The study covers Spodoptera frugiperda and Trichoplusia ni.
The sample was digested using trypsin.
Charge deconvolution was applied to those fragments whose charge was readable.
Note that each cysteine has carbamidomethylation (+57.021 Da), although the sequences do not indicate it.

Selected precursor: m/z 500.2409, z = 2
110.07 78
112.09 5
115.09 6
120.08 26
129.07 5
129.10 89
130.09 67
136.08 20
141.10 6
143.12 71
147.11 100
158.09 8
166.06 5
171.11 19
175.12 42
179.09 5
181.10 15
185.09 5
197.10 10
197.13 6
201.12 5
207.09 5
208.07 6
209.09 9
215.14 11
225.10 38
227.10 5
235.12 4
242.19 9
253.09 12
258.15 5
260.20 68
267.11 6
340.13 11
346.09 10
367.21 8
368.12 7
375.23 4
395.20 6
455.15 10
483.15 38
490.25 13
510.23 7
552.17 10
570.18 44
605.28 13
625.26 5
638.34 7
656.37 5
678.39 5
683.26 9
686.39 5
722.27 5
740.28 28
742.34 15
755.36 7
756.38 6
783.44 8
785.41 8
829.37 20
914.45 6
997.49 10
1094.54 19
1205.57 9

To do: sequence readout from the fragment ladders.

Neutral mass 998.467 Da (precursor m/z 500.2409, 2+).

y ladder (C-terminus first), start = water + proton (19.018):
y1 147.11: +128.09 = K
y2 260.20: +113.09 = L/I
y3 375.23: +115.03 = D
y4 490.25: +115.02 = D
y5 605.28: +115.03 = D
y6 742.34: +137.06 = H
y7 829.37: +87.03 = S
Taking the last y ion from MH+ leaves 170.10 = a gap, perhaps A + V, or G + L/I

The b ions, taken from the N-terminus, build up from a proton (1.007):
b2 171.11: +170.10 = a gap, perhaps A + V, or G + L/I
b3 258.15: +87.04 = S
b4 395.20: +137.05 = H
b5 510.23: +115.03 = D
b6 625.26: +115.03 = D
b7 740.28: +115.02 = D
From the last b ion up to MH+ less water: 241.18 = a gap, perhaps K + L/I

Sequence with mass gaps: <170.10>SHDDDLK. Any L could be I.

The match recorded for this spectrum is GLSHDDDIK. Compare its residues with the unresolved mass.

The gap of 170.10 is GL, calculated 170.106.
Peptide mass: 998.467 Da (calculated).

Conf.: firm, 99%
Fragment annotation:
110.07	imm H
129.10	y1-H2O
130.09	y1-NH3
143.12	a2
147.11	y1
171.11	b2
197.10	int SH-CO
201.12	int LS
207.09	int SH-H2O
225.10	int SH
242.19	y2-H2O
253.09	int HD
258.15	b3
260.20	y2
340.13	int SHD
346.09	int DDD
367.21	a4
368.12	int HDD
375.23	y3
395.20	b4
455.15	int SHDD
483.15	int HDDD
490.25	y4
510.23	b5
605.28	y5
625.26	b6
722.27	b7-H2O
740.28	b7
742.34	y6
829.37	y7